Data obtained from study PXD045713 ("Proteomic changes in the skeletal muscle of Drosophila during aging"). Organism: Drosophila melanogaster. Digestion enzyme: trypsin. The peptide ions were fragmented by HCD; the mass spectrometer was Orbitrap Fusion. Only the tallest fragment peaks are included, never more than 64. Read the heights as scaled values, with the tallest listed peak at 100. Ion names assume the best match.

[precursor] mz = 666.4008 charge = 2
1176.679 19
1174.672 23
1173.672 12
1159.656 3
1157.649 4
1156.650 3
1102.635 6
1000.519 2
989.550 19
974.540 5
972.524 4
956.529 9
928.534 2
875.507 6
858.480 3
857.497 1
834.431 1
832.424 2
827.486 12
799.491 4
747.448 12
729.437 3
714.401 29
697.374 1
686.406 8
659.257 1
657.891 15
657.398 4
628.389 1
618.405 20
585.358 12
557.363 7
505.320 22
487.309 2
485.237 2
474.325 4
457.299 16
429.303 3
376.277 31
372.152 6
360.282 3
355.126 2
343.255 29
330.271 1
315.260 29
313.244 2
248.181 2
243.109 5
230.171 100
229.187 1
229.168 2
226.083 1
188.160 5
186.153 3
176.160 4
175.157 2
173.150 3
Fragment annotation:
230.171 tag ion
243.109 int NQ
315.260 a1
343.255 b1
372.152 int NQE
376.277 y1
429.303 a2
457.299 b2
485.237 int NQEI
487.309 y2-H2O
505.320 y2
557.363 a3
585.358 b3
618.405 y3
657.398 precursor-H2O(2+)
657.891 precursor-NH3(2+)
686.406 a4
697.374 b4-NH3
714.401 b4
729.437 y4-H2O
747.448 y4
799.491 a5
827.486 b5
857.497 y5-H2O
858.480 y5-NH3
875.507 y5
928.534 a6
956.529 b6
972.524 y6-NH3
989.550 y6
Sequence: [+229.1629]-INQEIEK[+229.1629]
Estimated confidence: near certain
Molecular formula: C53[13C]8H104N12[15N]2O18; Mass error: +0.6 ppm; Protein: G protein alpha q subunit (Galphaq, P23625); Species: Drosophila melanogaster; Observed mass: 1330.787 Da; Order not shown by the fragments: none